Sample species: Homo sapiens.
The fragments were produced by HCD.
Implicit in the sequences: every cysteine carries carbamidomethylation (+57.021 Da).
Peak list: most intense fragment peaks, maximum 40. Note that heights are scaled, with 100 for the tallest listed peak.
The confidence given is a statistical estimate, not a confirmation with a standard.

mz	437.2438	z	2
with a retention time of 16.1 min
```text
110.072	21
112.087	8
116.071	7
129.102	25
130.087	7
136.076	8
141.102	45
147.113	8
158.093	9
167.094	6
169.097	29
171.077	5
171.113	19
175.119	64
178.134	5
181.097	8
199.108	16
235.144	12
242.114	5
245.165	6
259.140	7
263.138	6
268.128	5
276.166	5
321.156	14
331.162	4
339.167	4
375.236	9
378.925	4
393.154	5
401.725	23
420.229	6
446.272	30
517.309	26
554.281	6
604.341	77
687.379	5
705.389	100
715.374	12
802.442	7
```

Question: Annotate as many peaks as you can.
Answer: y1 at 175.119; y2 at 276.166; y3 at 375.236; y4 at 446.272; y5 at 517.309; y6 at 604.341; y7 at 705.389; y8 at 802.442; y8++ at 401.725; b2 at 169.097; y1-NH3 at 158.093; y2-NH3 at 259.140; y7-H2O at 687.379; b4-H2O at 339.167; a2 at 141.102; int(AV) at 171.113; int(PT-H2O) at 181.097; int(PT) at 199.108; int(TSAA) at 331.162; Imm-R-NH3 at 112.087

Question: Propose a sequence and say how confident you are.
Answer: APTSAAVTR, 0.99

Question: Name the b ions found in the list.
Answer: b2.

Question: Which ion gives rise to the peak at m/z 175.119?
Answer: The ion observed at m/z 175.119 is y1. It represents the last residue (R), charge 1+.

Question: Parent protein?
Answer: Aldo-keto reductase family 7 member A3 (AKR7A3, O95154), residues 25 to 33 (shared; other genes: 1).